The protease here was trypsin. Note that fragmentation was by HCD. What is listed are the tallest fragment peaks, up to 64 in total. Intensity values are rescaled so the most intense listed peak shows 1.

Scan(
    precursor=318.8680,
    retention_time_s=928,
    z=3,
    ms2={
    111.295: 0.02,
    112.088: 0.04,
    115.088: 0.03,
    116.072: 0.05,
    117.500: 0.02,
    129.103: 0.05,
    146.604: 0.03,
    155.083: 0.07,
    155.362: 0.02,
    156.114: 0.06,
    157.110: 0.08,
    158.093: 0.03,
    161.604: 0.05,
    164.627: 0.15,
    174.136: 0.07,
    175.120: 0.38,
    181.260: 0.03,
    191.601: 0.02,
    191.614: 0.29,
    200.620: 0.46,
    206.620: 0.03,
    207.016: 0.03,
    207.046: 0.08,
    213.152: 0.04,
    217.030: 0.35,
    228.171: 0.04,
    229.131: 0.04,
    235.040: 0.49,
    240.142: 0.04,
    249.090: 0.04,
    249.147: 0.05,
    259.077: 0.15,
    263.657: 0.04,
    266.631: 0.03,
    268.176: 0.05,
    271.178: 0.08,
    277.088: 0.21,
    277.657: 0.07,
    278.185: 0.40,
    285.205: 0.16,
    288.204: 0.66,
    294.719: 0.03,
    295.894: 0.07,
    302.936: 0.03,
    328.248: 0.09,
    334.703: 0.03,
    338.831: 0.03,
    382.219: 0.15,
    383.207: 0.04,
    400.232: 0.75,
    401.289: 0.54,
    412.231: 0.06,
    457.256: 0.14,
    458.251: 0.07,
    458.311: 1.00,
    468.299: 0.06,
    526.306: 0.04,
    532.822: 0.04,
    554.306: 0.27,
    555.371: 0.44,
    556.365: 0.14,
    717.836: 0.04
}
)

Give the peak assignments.
175.120 → y(1)+ +R
288.204 → y(2)+ +I
401.289 → y(3)+ +I
458.311 → y(4)+ +G
278.185 → y(5)++ +P
285.205 → b(2)+ +RK
400.232 → b(3)+ +D
200.620 → b(3)++
249.147 → b(4)++ +P
554.306 → b(5)+ +G
277.657 → b(5)++
157.110 → y(1)-H2O+
158.093 → y(1)-NH3+
271.178 → y(2)-NH3+
268.176 → b(2)-NH3+
382.219 → b(3)-H2O+
383.207 → b(3)-NH3+
191.614 → b(3)-H2O++
240.142 → b(4)-H2O++
155.083 → int PG
112.088 → immonium R-NH3

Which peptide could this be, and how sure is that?
RKDPGIIR
Assignment confidence: near certain

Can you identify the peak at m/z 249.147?
m/z 249.147 corresponds to b(4)++, i.e. the first 4 residues (RKDP), charge 2+.

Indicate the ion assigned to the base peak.
At m/z 458.311: y(4)+, corresponding to the last 4 residues (GIIR), charge 1+.